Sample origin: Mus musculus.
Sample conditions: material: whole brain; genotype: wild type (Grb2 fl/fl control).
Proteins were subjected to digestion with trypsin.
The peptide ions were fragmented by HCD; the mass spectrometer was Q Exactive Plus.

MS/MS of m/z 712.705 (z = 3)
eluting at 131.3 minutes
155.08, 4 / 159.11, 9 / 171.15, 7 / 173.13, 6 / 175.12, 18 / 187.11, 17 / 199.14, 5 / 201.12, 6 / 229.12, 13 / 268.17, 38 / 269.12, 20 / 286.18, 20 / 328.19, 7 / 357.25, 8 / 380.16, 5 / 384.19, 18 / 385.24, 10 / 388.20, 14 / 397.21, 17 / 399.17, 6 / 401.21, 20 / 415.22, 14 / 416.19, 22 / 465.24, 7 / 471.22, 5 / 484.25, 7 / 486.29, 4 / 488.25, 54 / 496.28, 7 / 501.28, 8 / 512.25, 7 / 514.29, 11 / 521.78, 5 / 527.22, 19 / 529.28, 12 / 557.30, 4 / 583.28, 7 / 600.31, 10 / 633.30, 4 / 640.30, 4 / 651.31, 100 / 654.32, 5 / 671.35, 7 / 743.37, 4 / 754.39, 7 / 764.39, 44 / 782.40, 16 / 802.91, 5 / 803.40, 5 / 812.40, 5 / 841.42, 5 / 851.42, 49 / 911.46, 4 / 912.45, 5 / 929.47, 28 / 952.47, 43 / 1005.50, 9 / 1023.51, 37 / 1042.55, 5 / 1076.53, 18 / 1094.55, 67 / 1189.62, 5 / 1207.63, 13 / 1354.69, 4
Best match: VSVVEPGNFIAATSLYSPER [confident]
PTMs: none
Formula: C96H150N24O31
Calculated mass: 2135.0899 Da
Matched intensity: 85%
Backbone bonds with an ion: 15 of 19
Observed mass: 2135.093 Da
Stretches of unproven order: V1-S2, P6-N8, P18-E19
Assignments:
- int. PG, 155.08
- a2, 159.11
- int. VV-CO, 171.15
- int. SL-CO, 173.13
- y1, 175.12
- b2, 187.11
- int. VV, 199.14
- int. SL, 201.12
- int. VE, 229.12
- b3-H2O, 268.17
- int. PGN, 269.12
- b3, 286.18
- int. VVE, 328.19
- a4, 357.25
- y3-NH3, 384.19
- b4, 385.24
- y3, 401.21
- int. SVVE, 415.22
- int. PGNF, 416.19
- y4-NH3, 471.22
- a5, 486.29
- y4, 488.25
- b5-H2O, 496.28
- b5, 514.29
- int. PGNFI, 529.28
- int. PGNFIA, 600.31
- y5-H2O, 633.30
- y5, 651.31
- y6, 764.39
- b8, 782.40
- y15-H2O²⁺, 802.91
- y15-NH3²⁺, 803.40
- y7, 851.42
- b9-H2O, 911.46
- b9, 929.47
- y8, 952.47
- y9-H2O, 1005.50
- y9, 1023.51
- b10, 1042.55
- y10-H2O, 1076.53
- y10, 1094.55
- y11-H2O, 1189.62
- y11, 1207.63
- y12, 1354.69